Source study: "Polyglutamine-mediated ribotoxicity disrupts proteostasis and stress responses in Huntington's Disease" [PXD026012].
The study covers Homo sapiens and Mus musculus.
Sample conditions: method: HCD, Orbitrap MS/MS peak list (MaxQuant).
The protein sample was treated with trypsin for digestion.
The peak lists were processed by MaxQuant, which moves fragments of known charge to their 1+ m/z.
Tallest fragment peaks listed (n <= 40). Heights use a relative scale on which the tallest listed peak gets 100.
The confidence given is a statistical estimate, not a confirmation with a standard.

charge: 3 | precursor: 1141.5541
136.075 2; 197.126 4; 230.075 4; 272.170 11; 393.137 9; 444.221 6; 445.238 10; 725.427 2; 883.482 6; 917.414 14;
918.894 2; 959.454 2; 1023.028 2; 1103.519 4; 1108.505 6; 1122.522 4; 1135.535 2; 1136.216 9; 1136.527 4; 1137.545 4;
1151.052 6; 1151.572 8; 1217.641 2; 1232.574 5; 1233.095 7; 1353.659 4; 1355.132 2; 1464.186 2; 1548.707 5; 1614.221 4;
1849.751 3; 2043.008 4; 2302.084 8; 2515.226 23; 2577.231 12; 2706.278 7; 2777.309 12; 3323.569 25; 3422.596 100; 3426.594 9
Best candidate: VPMNGFAELYGSNGPQSFTVEQWGTPDKLPR - 90%
PTMs: none
Calculated monoisotopic mass: 3421.6401 Da
Precursor error: +0.1 ppm
Matched intensity: 58%
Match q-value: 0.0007
Stretches of unproven order: M3-F6, G11-N13, G14-W23, G24-T25, P26-L29, P30-R31
Labelled peaks:
  272.170 y2
  725.427 y6
  883.482 y8
  2043.008 y18
  1151.052 y21(2+)
  1232.574 y22(2+)
  2577.231 y23
  2706.278 y24
  1353.659 y24(2+)
  2777.309 y25
  3323.569 y30
  197.126 b2
  959.454 b9
  1122.522 b10
  1135.535 precursor-H2O(3+)
  3422.596 precursor
  136.075 immonium Y